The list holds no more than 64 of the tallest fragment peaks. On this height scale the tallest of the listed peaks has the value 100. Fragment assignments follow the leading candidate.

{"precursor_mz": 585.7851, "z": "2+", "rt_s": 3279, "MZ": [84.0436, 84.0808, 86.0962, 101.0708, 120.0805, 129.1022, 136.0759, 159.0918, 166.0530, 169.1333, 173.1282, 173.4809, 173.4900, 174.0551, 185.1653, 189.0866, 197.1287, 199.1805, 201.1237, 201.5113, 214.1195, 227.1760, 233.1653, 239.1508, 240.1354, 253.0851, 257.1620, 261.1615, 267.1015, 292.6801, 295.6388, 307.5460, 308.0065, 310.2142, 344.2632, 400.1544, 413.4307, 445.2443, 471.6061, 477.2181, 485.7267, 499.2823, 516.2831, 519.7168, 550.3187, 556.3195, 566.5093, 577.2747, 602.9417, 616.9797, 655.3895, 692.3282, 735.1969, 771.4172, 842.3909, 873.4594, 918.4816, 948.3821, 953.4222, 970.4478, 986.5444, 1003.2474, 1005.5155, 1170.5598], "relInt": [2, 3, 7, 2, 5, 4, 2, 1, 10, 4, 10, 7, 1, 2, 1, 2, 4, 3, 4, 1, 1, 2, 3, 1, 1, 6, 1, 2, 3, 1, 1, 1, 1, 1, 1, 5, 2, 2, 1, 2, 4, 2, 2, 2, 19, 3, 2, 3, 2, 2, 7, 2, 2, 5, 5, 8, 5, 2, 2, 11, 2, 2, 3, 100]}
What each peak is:
166.0530  y1 +M[Oxidation]
253.0851  y2 +S
400.1544  y3 +F
842.3909  y6 +KWQ
970.4478  y7 +Q
485.7267  y7++
201.1237  b2 +SI
771.4172  b6
918.4816  b7 +F
1005.5155  b8 +S
189.0866  y2-CH4SO
953.4222  y7-NH3
477.2181  y7-NH3++
173.1282  a2
577.2747  precursor-NH3++
1170.5598  precursor
84.0436  imm Q-NH3
84.0808  imm K-NH3
86.0962  imm L/I
101.0708  imm Q
120.0805  imm F
159.0918  imm W
Match: SIQKWQFSM[Oxidation] (secure, 99%)
Modifications: oxidation on M9
Chemical formula: C53H79N13O15S
Theoretical neutral mass: 1169.5539 Da
Mass error: +1.5 ppm
Bond coverage: 5 of 8
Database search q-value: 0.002
Order not shown by the fragments: S1-I2, K4-Q6

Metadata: Taxonomy: Homo sapiens. Enzyme: none (no digestion step). Spectra were acquired on Orbitrap Fusion.